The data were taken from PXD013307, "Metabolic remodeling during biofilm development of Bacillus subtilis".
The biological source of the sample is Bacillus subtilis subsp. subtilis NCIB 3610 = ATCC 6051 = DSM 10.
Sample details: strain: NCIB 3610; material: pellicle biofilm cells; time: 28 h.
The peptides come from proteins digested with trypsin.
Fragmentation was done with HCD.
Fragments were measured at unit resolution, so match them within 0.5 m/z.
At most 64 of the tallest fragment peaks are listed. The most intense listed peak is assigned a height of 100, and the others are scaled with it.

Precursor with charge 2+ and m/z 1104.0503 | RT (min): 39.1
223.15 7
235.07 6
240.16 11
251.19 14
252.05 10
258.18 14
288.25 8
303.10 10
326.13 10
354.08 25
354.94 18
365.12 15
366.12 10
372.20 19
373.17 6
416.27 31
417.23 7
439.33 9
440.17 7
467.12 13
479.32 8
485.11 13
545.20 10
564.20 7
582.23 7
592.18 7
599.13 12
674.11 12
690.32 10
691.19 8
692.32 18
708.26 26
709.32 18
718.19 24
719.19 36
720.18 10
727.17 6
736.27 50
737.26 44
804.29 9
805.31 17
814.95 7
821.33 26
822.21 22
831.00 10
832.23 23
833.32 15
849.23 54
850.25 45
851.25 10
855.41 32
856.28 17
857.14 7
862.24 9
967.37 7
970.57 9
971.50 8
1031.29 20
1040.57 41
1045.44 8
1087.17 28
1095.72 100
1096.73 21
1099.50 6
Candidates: {"EQNLNHLPYQDFYEIRK": 0.99}
Calculated monoisotopic mass: 2206.0807 Da | Mass error: +2.4 ppm | Bond coverage: 11 of 16 | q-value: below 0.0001 | From protein: 2-hydroxy-3-keto-5-methylthiopentenyl-1-phosphate phosphatase (mtnX, O31667) | Protein positions: 196-212 | Taxon: Bacillus subtilis | Neutral mass: 2206.086 Da
Assignments: 849.23 (b(7)), 736.27 (b(6)), 719.19 (b(6)-NH3), 855.41 (y(6)), 416.27 (y(3)), 821.33 (a(7)), 708.26 (y(5) or a(6)), 354.08 (b(3)-H2O), 718.19 (b(6)-H2O), 372.20 (b(3)), 856.28 (y(6) isotope), 258.18 (b(2)), 485.11 (b(4)), 467.12 (b(4)-H2O), 599.13 (b(5)), 240.16 (b(2)-H2O), 545.20 (y(4)), 690.32 (y(5)-H2O), 303.10 (y(2)), 720.18 (b(6)-NH3 isotope), 970.57 (y(7)), 417.23 (y(3) isotope), 582.23 (b(5)-NH3), 373.17 (b(3) isotope)